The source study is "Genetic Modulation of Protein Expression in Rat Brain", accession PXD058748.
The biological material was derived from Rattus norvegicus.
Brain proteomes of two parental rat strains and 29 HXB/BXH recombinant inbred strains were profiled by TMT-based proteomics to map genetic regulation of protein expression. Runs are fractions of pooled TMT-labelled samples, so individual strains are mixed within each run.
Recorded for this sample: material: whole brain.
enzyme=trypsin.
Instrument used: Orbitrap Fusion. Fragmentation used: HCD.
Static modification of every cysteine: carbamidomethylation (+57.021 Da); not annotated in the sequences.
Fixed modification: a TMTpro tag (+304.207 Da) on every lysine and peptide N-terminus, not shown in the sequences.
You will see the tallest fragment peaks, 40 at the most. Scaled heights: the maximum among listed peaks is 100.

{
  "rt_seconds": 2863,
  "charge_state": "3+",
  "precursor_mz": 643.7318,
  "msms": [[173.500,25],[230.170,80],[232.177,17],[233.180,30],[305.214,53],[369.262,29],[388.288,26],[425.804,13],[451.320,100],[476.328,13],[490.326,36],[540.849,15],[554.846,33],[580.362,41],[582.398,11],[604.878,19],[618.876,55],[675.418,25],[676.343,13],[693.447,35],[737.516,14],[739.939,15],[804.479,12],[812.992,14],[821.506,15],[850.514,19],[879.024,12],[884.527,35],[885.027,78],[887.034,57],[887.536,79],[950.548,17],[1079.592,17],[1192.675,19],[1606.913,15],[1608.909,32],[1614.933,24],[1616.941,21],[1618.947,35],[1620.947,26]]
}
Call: KLEEQLEK [99%]
Modifications: only the fixed ones | Calculated mass: 1928.1764 Da | Mass error: -1.5 ppm | Share of listed intensity explained: 43% | Backbone bonds with an ion: 7 of 7 | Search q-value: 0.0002 | Protein: Citron rho-interacting kinase (Cit, E9PSL7) | Protein's organism: Rattus norvegicus | Residues the ladder does not order: none
Annotation: tag ion = 305.214 | b1++ = 369.262 | b2++ = 425.804 | y1+ = 451.320 | b3++ = 490.326 | b4++ = 554.846 | y2+ = 580.362 | b5++ = 618.876 | b6++ = 675.418 | y3+ = 693.447 | b1+ = 737.516 | b7++ = 739.939 | y4-NH3+ = 804.479 | y4+ = 821.506 | y5+ = 950.548 | y6+ = 1079.592 | y7+ = 1192.675